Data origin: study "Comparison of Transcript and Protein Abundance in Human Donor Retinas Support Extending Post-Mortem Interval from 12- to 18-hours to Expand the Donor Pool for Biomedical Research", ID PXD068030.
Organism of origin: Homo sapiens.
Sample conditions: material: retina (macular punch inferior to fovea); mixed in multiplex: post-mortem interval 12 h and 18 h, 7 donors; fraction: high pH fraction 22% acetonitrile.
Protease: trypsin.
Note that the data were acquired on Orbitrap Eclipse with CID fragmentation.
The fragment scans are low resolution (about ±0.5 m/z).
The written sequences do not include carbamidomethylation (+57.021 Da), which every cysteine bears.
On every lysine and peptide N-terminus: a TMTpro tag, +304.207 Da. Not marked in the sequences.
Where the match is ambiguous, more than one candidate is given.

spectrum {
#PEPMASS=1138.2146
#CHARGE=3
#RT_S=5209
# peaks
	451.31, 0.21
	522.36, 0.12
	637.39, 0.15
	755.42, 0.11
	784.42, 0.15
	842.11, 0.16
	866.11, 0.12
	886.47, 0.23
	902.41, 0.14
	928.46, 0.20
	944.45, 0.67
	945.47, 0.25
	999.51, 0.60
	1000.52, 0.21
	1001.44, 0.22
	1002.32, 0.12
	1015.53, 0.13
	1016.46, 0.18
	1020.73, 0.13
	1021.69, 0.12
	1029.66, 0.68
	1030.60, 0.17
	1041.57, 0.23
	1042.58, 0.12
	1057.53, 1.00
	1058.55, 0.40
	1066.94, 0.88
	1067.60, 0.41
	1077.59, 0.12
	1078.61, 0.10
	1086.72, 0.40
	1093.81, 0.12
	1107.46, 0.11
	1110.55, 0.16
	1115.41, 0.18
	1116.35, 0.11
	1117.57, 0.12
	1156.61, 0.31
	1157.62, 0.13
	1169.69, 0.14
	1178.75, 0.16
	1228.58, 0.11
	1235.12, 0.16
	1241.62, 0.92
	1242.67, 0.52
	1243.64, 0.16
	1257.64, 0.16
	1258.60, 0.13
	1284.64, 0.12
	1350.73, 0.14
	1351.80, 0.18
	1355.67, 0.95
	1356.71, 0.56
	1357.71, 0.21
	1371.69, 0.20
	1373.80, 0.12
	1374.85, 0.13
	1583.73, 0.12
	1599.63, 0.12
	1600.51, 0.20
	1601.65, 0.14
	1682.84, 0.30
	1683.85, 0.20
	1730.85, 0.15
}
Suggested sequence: YDATMIEINPMVEDSDGAVLCM[Oxidation]DAK
Match confidence: firm
Mods: oxidation on M22
Precursor error: +0.5 ppm
Share of listed intensity explained: 65%
Organism: Homo sapiens
Precursor neutral mass: 3411.622 Da
Residues whose order the peaks leave open: Y1-T4, E7-I8, P10-M11, E13-D16
Ion assignments: y(1) (451.31), y(2) (522.36), y(3) (637.39), y(4) (784.42), y(5) (944.45), y(6) (1057.53), y(7) (1156.61), y(9) (1284.64), y(13) (1730.85), y(13)++ (866.11), y(16)++ (1029.66), y(17)++ (1086.72), b(4) (755.42), b(5) (886.47), b(6) (999.51), b(8) (1241.62), b(9) (1355.67), b(11) (1583.73), b(12) (1682.84), b(12)++ (842.11), b(17)++ (1093.81), b(19)++ (1178.75), b(20)++ (1235.12), y(17)-H2O++ (1077.59), b(7)-H2O (1110.55), b(19)-H2O++ (1169.69), y(5) iso1 (945.47), b(6) iso1 (1000.52), y(6) iso1 (1058.55), y(7) iso1 (1157.62), b(8) iso1 (1242.67), b(9) iso1 (1356.71), b(12) iso1 (1683.85)